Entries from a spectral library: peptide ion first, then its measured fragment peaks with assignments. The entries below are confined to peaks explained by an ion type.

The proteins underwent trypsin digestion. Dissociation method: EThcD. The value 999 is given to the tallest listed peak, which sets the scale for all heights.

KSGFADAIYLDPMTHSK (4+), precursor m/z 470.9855
290.182 56 c3
303.648 52 b6(2+)
339.166 68 b7(2+)
355.185 47 z3
364.511 188 y9(3+)
386.703 60 b8-18(2+)
395.708 108 b8(2+)
402.205 68 y10(3+)
408.190 52 y7(2+)
437.250 91 c4
464.732 141 y8(2+)
477.240 70 b9(2+)
508.287 112 c5
546.263 999 y9(2+)
602.804 157 y10(2+)
606.287 65 b6
630.314 172 z11(2+)
677.324 303 b7
687.828 82 z12(2+)
713.854 102 c13(2+)
714.354 147 c13(2+) isotope
723.345 170 z13(2+)
764.376 47 c14(2+)
790.406 91 b8
796.878 77 z14(2+)
797.378 86 z14(2+) isotope
832.906 62 c15(2+)
833.407 132 y15(2+)
868.906 158 z16(2+)
876.423 148 c16(2+)
1083.582 71 c10
Estimated confidence: high, 99%

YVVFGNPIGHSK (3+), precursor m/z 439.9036
235.144 271 a2
263.138 437 b2
319.684 82 y6(2+)
355.185 94 z3
362.207 80 b3
379.234 66 c3
434.228 109 parent-17(3+)
478.751 205 y9(2+)
526.300 65 c4
528.284 999 y10(2+)
569.808 64 z11(2+)
570.311 71 z11(2+) isotope
583.323 325 c5
736.385 317 z7
793.407 122 z8
809.425 70 y8
907.502 100 c8
940.474 184 z9
964.523 224 c9
1039.543 73 z10
1101.583 175 c10
1188.614 156 c11
Estimated confidence: high, 99%